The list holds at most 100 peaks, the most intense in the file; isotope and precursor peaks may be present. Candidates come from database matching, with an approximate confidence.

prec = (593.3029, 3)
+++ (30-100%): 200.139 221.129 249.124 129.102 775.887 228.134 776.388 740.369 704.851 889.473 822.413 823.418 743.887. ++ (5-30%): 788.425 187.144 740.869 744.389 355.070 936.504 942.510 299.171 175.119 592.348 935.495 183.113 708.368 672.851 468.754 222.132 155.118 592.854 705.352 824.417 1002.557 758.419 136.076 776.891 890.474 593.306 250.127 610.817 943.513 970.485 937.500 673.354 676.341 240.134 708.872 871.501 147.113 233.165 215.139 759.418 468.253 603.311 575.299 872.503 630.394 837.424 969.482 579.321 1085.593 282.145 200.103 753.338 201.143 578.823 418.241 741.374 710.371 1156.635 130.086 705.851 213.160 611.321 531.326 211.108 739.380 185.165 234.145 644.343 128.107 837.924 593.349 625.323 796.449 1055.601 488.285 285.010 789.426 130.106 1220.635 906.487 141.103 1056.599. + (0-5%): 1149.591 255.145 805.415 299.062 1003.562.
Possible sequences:
1. NLAAGMAM[Oxidation]ITGKDEIAR [99%]
Modifications: oxidation on M8; Theoretical neutral mass: 1776.8862 Da; Precursor error: +0.4 ppm; Matched intensity: 50%; Backbone bonds with an ion: 12 of 16; Order not shown by the fragments: N1-L2, G11-K12, E14-A16
Explained peaks: 175.119 y(1) | 488.285 y(4) | 603.311 y(5) | 788.425 y(7) | 889.473 y(8) | 1002.557 y(9) | 1149.591 y(10) | 575.299 y(10)++ | 1220.635 y(11) | 610.817 y(11)++ | 676.341 y(12)++ | 704.851 y(13)++ | 740.369 y(14)++ | 775.887 y(15)++ | 228.134 b(2) | 299.171 b(3) | 1085.593 y(10)-CH4SO | 1156.635 y(11)-CH4SO | 578.823 y(11)-CH4SO++ | 644.343 y(12)-CH4SO++ | 672.851 y(13)-CH4SO++ | 708.368 y(14)-CH4SO++ | 743.887 y(15)-CH4SO++ | 211.108 b(2)-NH3 | 282.145 b(3)-NH3 | 200.139 a(2) | 593.306 precursor+++ | 200.103 internal AAG | 201.143 a(2) M+1 | 579.321 y(11)-CH4SO++ M+1 | 611.321 y(11)++ M+1 | 673.354 y(13)-CH4SO++ M+1 | 705.352 y(13)++ M+1 | 705.851 y(13)++ M+2 | 708.872 y(14)-CH4SO++ M+1 | 740.869 y(14)++ M+1 | 741.374 y(14)++ M+2 | 744.389 y(15)-CH4SO++ M+1 | 776.388 y(15)++ M+1 | 776.891 y(15)++ M+2 | 789.426 y(7) M+1 | 890.474 y(8) M+1 | 1003.562 y(9) M+1

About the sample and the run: The specimen is from Drosophila melanogaster. S2R+ cells depleted by dsRNA over 6 days, MG132 for 6 h before RIPA lysis; SILAC heavy/light lysates mixed 1:1, in-gel trypsin digestion, C18 StageTips; LC-MS/MS on Q Exactive Plus, MaxQuant quantification. The sample: strain: S2R+; material: cells; genotype: control knockdown (lacZ dsRNA). Digestion enzyme: trypsin. Data were collected with HCD fragmentation on Q Exactive Plus.